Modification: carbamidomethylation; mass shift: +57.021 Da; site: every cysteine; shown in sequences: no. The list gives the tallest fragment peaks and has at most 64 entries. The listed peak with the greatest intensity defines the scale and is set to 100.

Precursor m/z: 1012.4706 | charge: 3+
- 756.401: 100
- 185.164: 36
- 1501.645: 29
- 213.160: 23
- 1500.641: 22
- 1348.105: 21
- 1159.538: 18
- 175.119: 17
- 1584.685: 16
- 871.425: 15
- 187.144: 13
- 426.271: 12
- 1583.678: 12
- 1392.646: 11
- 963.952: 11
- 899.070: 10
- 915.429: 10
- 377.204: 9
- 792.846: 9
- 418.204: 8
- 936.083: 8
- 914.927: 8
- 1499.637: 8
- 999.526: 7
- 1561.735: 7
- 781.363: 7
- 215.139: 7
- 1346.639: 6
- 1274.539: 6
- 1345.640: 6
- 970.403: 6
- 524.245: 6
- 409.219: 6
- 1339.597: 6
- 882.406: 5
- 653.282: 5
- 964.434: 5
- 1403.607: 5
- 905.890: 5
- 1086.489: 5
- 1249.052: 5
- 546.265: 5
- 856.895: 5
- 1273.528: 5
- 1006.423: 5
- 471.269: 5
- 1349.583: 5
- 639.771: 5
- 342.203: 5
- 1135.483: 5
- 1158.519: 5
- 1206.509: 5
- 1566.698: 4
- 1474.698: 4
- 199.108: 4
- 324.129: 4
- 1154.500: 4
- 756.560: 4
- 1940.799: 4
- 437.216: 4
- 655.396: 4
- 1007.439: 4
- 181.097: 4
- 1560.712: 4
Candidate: VLEPTSTHESEHQSGAWCKDPLQAGDR
Estimated confidence: fairly confident
Modified residues: only the fixed ones
Monoisotopic mass: 3034.3839 Da
Precursor error: +2.0 ppm
Matched intensity: 43%
Cleavages seen: 12 of 26
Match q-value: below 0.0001
Peaks accounted for: 756.40 (y7), 185.16 (a2), 213.16 (b2), 1159.54 (y10), 175.12 (y1), 871.43 (y8), 418.20 (y4), 999.53 (y9), 1346.64 (y11 M+1), 1345.64 (y11), 524.25 (internal PTSTH), 1403.61 (y25-NH3(2+)), 546.27 (y5), 342.20 (b3), 199.11 (internal PT), 1154.50 (y20(2+)), 181.10 (internal PT-H2O), 1560.71 (y14)

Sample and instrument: The origin of the sample is Mus musculus. The sample: strain: C57; material: sensorimotor cortex homogenate; treatment: alpha-synuclein preformed fibrils; time: 3 months post-injection; extract: phosphopeptide enrichment (PolyMAC). The digesting enzyme was trypsin. How were the spectra acquired? On Orbitrap Fusion Lumos, using HCD.